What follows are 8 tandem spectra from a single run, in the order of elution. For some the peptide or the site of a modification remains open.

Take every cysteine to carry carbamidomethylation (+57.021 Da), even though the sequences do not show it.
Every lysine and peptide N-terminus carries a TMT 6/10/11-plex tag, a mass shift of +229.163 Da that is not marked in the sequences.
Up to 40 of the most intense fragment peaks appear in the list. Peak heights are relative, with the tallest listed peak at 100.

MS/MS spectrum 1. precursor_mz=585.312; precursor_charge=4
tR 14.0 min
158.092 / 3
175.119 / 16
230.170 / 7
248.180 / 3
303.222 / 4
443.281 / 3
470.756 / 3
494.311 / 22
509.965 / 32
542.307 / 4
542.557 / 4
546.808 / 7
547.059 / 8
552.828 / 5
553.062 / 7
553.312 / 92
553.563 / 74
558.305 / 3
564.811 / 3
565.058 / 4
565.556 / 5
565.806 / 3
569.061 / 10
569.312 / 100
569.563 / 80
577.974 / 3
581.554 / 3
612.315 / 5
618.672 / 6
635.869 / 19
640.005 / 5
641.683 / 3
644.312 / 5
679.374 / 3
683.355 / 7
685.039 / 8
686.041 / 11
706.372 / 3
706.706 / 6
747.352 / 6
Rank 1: TM(ox)M(ox)GETRPADSKPGTIR
Match probability: 0.90
Bonds covered: 4 of 16 | Precursor neutral mass: 2337.219 Da
Fragment annotation: 158.092 -> y_1-NH3, 175.119 -> y_1, 230.170 -> cleaved tag, 303.222 -> a_1, 494.311 -> y_7++, 509.965 -> y_12+++, 569.312 -> prec-CH4SO++++, 569.563 -> prec-CH4SO++++ isotope, 635.869 -> y_10++, 747.352 -> b_5-CH4SO

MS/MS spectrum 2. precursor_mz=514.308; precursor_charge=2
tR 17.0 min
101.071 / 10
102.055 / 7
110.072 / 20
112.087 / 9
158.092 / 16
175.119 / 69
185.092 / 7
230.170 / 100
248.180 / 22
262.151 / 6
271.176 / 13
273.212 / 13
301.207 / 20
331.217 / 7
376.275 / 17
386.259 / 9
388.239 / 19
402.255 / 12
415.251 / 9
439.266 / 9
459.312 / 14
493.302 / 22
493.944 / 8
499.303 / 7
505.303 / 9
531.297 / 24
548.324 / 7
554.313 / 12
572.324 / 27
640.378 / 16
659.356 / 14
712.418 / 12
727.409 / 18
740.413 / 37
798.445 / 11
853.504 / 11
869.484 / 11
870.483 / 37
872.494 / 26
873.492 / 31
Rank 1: ASPSPALR
Match probability: 0.80
Precursor neutral mass: 1026.601 Da
Fragment annotation: 112.087 -> immonium R-NH3, 158.092 -> y_1-NH3, 175.119 -> y_1, 230.170 -> cleaved tag, 271.176 -> y_2-NH3, 273.212 -> a_1, 301.207 -> b_1, 388.239 -> b_2, 439.266 -> y_4-NH3, 505.303 -> prec-H2O++, 554.313 -> b_4-H2O, 572.324 -> b_4, 640.378 -> y_6, 712.418 -> a_6, 727.409 -> y_7, 740.413 -> b_6, 853.504 -> b_7

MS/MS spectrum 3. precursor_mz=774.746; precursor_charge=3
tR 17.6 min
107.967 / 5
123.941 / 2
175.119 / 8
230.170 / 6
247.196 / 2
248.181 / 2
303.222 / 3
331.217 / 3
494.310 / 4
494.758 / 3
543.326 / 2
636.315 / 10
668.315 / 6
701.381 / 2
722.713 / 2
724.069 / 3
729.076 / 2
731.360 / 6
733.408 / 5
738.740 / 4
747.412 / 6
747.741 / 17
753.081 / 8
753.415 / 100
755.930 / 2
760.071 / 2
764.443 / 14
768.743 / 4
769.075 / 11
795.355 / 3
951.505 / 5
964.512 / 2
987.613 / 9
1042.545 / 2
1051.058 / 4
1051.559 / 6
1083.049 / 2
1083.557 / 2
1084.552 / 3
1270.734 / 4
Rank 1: TM(ox)MGETRPADSKPGTIR
Match probability: 0.45
Not ruled out: TMM(ox)GETRPADSKPGTIR (confidence 0.45)
Positional isomers that this scan does not fully resolve.
Precursor neutral mass: 2321.216 Da
Fragment annotation, assuming the first: 175.119 -> y_1, 230.170 -> cleaved tag, 303.222 -> a_1, 331.217 -> b_1, 494.310 -> y_7++, 543.326 -> y_5, 668.315 -> b_10++, 731.360 -> b_5-CH4SO, 753.415 -> prec-CH4SO+++, 755.930 -> y_12-NH3++, 764.443 -> y_12++, 768.743 -> prec-H2O+++, 769.075 -> prec-NH3+++, 795.355 -> b_5, 987.613 -> y_7, 1270.734 -> y_10

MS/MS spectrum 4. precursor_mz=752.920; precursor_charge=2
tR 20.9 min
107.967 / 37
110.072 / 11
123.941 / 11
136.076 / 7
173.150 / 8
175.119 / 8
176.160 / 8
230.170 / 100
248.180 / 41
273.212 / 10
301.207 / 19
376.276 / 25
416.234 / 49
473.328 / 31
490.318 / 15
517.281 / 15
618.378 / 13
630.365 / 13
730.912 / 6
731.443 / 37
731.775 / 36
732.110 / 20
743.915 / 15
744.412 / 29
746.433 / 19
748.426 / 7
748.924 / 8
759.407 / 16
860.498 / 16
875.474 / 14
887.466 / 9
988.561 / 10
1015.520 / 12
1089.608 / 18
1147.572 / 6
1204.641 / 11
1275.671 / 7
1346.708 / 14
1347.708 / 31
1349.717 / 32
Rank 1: ADTLEQQNK
Match probability: 0.99
Bonds covered: 8 of 8 | Precursor neutral mass: 1503.825 Da
Fragment annotation: 230.170 -> cleaved tag, 273.212 -> a_1, 301.207 -> b_1, 376.276 -> y_1, 416.234 -> b_2, 490.318 -> y_2, 517.281 -> b_3, 618.378 -> y_3, 630.365 -> b_4, 743.915 -> prec-H2O++, 744.412 -> prec-NH3++, 746.433 -> y_4, 759.407 -> b_5, 875.474 -> y_5, 887.466 -> b_6, 988.561 -> y_6, 1015.520 -> b_7, 1089.608 -> y_7, 1204.641 -> y_8

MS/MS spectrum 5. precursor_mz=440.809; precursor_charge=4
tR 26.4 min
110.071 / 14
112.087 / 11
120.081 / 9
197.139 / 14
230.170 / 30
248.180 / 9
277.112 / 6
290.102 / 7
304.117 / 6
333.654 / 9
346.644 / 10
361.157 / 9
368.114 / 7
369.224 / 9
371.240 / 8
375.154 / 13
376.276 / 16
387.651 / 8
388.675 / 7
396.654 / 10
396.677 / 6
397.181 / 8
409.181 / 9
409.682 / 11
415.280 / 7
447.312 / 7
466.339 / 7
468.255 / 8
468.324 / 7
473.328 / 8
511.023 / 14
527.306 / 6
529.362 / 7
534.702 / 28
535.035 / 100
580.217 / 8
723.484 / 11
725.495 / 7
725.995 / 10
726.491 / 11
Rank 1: IKEVVKK
Match probability: 0.50
Precursor neutral mass: 1759.207 Da
Fragment annotation: 230.170 -> cleaved tag, 376.276 -> y_1, 415.280 -> b_3++, 466.339 -> y_4++, 473.328 -> y_6+++

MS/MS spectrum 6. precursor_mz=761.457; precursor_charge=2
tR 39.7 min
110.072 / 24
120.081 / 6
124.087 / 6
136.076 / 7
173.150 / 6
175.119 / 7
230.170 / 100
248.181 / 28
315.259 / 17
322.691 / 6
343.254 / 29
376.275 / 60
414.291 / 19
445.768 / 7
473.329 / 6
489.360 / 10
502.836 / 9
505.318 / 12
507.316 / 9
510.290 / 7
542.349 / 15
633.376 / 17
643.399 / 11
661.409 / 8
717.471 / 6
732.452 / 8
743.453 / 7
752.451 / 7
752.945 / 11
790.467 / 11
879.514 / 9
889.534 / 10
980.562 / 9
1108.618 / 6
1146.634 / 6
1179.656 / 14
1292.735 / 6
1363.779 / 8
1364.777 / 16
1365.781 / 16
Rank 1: LAQTFVQEK
Match probability: 0.99
Bonds covered: 8 of 8 | Precursor neutral mass: 1520.899 Da
Fragment annotation: 120.081 -> immonium F, 230.170 -> cleaved tag, 315.259 -> a_1, 343.254 -> b_1, 376.275 -> y_1, 414.291 -> b_2, 505.318 -> y_2, 542.349 -> b_3, 633.376 -> y_3, 643.399 -> b_4, 732.452 -> y_4, 752.451 -> prec-H2O++, 752.945 -> prec-NH3++, 790.467 -> b_5, 879.514 -> y_5, 889.534 -> b_6, 980.562 -> y_6, 1108.618 -> y_7, 1146.634 -> b_8, 1179.656 -> y_8

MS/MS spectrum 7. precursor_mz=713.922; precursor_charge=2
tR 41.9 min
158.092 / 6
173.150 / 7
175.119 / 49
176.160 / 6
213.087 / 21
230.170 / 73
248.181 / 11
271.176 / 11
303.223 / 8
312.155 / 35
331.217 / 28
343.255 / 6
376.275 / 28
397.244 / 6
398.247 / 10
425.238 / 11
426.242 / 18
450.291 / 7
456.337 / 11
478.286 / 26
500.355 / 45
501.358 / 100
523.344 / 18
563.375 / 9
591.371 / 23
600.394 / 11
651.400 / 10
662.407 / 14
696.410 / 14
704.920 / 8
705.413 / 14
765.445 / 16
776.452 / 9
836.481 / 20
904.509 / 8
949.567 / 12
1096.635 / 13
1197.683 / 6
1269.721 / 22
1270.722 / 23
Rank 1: TFIANQFK
Match probability: 0.98
Bonds covered: 7 of 7 | Precursor neutral mass: 1425.829 Da
Fragment annotation: 230.170 -> cleaved tag, 303.223 -> a_1, 331.217 -> b_1, 376.275 -> y_1, 450.291 -> a_2, 478.286 -> b_2, 523.344 -> y_2, 563.375 -> a_3, 591.371 -> b_3, 651.400 -> y_3, 662.407 -> b_4, 704.920 -> prec-H2O++, 705.413 -> prec-NH3++, 765.445 -> y_4, 776.452 -> b_5, 836.481 -> y_5, 904.509 -> b_6, 949.567 -> y_6, 1096.635 -> y_7

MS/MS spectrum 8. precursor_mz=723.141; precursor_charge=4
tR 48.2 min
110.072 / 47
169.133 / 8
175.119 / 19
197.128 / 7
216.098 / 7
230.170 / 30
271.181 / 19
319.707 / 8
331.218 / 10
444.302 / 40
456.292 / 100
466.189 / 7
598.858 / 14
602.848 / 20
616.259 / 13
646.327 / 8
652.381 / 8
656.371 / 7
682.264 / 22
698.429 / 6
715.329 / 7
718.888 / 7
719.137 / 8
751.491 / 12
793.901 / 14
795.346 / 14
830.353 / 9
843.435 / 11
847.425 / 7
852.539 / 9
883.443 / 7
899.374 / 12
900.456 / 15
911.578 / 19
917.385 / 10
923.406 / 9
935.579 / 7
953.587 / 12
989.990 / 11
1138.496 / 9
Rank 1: TLPPITTHNVCDDAVDPVLSALRR
Match probability: 0.95
Bonds covered: 12 of 23 | Precursor neutral mass: 2888.535 Da
Fragment annotation: 110.072 -> immonium H, 169.133 -> int PV-CO, 175.119 -> y_1, 197.128 -> int PV, 230.170 -> cleaved tag, 331.218 -> b_1, 444.302 -> b_2, 456.292 -> y_8++, 598.858 -> y_11++, 602.848 -> b_9++, 646.327 -> y_17+++, 652.381 -> b_10++, 656.371 -> y_12++, 698.429 -> y_6-NH3, 718.888 -> prec-NH3++++, 719.137 -> prec-NH3++++ isotope, 751.491 -> b_5, 793.901 -> y_14++, 843.435 -> y_15++, 847.425 -> b_13++, 852.539 -> b_6, 900.456 -> y_16++, 911.578 -> y_8, 935.579 -> b_7-H2O, 953.587 -> b_7, 989.990 -> b_16++

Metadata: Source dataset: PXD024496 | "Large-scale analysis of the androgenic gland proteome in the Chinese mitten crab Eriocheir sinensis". This sample is of Eriocheir sinensis origin. Androgenic glands ground in liquid nitrogen, sonicated in lysis buffer, proteins digested; peptides likely fractionated and analysed by LC-MS/MS on a Q Exactive HF. Conditions of this sample: material: androgenic gland. The sample was digested using trypsin. Instrument: Q Exactive HF, HCD.